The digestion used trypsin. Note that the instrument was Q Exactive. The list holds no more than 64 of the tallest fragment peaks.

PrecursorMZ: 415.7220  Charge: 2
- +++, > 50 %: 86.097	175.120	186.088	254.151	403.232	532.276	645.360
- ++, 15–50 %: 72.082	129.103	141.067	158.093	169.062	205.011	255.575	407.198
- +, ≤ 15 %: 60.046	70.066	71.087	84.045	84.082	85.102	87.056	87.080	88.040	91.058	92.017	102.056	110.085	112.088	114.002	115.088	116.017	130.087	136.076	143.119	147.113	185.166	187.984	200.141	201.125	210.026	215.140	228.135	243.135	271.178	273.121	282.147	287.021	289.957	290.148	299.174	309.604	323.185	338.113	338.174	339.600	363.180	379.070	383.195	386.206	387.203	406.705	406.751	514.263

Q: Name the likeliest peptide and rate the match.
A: ANIEIDR - 98%

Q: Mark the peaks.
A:
b2	186.09
y4	532.28
y3	403.23
imm(L/I)	86.10
y1	175.12
y5	645.36
b2-NH3	169.06
a2	158.09
y2	290.15
y4-H2O	514.26
int(NI-CO)	200.14
imm(E)	102.06
y2-NH3	273.12
int(IE-CO)	215.14
int(IE)	243.14
imm(N)	87.06
imm(R-NH3)	112.09
imm(E-H2O)	84.05
y5^2	323.19
imm(D)	88.04
b3-NH3	282.15
int(NI)	228.14
b3	299.17
y3-NH3	386.21
a3	271.18

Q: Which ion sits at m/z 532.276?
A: m/z 532.276 = y4; the last 4 residues (EIDR), charge 1+.

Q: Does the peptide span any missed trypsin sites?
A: The peptide contains none.

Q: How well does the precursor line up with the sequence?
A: The calculated m/z comes out at 415.7220, for an error of +0.1 ppm.